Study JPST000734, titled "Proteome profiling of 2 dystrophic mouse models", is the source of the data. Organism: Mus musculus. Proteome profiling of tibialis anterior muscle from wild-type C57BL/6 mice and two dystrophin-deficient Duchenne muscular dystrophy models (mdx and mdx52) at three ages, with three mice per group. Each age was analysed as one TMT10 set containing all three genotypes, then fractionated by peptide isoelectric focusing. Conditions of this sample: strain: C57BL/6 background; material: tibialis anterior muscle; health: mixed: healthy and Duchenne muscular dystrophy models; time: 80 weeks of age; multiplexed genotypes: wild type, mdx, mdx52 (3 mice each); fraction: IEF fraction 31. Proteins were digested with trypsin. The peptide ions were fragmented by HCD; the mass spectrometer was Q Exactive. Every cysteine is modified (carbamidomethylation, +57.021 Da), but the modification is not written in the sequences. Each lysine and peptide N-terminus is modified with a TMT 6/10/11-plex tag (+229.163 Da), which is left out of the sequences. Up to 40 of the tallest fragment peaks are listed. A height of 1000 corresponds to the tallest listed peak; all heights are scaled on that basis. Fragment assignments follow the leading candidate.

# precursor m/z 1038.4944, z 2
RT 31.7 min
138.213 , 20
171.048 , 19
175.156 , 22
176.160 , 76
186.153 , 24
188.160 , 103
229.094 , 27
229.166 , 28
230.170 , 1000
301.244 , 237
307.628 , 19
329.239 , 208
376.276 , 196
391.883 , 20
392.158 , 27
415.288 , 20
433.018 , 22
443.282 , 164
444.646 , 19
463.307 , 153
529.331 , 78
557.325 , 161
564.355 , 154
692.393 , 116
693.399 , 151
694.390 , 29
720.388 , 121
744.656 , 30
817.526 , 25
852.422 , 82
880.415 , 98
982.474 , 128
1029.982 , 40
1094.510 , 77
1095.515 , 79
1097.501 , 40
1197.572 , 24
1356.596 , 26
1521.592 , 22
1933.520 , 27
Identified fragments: 376.28 is y1 +K; 463.31 is y2 +S; 564.36 is y3 +T; 693.40 is y4 +E; 982.47 is y6 +CE; 1097.50 is y7 +D; 1356.60 is y9 +CV; 329.24 is b1 +V; 443.28 is b2 +N; 557.33 is b3 +N; 720.39 is b4 +Y; 880.42 is b5 +C; 1094.51 is b7 +VD; 301.24 is a1; 415.29 is a2; 529.33 is a3; 692.39 is a4; 852.42 is a5; 1029.98 is precursor-NH3 2+; 229.09 is int(NN); 392.16 is int(NNY); 230.17 is tag ion; 1095.52 is b7 isotope
Candidates, best first:
#1 VNNYCVDCEETSK (99%)
Modifications: only the fixed ones | Elemental formula: C80[13C]8H140N20[15N]2O31S2 | Mass error: +1.8 ppm | Protein: Spectrin beta chain, erythrocytic (Sptb, P15508) | Protein's organism: Mus musculus | Neutral mass: 2074.974 Da | Residues the ladder does not order: C8-E9